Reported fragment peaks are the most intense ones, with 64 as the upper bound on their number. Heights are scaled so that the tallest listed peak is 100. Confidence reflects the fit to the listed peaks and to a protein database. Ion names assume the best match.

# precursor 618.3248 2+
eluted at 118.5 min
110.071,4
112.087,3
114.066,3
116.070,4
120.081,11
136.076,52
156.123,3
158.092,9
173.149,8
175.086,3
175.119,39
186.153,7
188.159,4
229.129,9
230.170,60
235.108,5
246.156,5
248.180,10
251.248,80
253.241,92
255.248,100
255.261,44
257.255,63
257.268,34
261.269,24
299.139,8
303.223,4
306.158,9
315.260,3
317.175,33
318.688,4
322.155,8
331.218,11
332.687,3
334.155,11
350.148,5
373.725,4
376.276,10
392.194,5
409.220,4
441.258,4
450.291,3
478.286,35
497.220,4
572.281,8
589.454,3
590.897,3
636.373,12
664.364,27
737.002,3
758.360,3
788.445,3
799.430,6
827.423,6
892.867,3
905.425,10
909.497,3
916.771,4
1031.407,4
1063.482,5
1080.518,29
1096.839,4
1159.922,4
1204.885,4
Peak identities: 175.12 is y1 +R, 246.16 is y2 +A, 409.22 is y3 +Y, 572.28 is y4 +Y, 758.36 is y5 +W, 905.43 is y6 +F, 331.22 is b1 +[TMT6plex]-T, 478.29 is b2 +F, 664.36 is b3 +W, 827.42 is b4 +Y, 158.09 is y1-NH3, 229.13 is y2-NH3, 392.19 is y3-NH3, 303.22 is a1, 450.29 is a2, 636.37 is a3, 799.43 is a4, 497.22 is FWY internal, 112.09 is imm R-NH3, 120.08 is imm F, 136.08 is imm Y, 230.17 is cleaved tag
Match: [TMT6plex]-TFWYYAR (0.99)
Chemical formula: C59[13C]4H83N12[15N]O13
Calculated mass: 1234.6338 Da
Intensity explained: 33%
Measured neutral mass: 1234.635 Da
Residues whose order the peaks leave open: none

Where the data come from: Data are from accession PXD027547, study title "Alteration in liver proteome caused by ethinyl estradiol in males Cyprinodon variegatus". The analysed material came from Cyprinodon variegatus. Experimental condition: run type: fraction series; material: liver; sex: male; TMT mix: 5 ethinyl estradiol 100 ng/L pools and 5 solvent control (DMSO) pools; time: 7 days exposure. Enzyme: trypsin. The peptides were measured on LTQ Orbitrap Elite.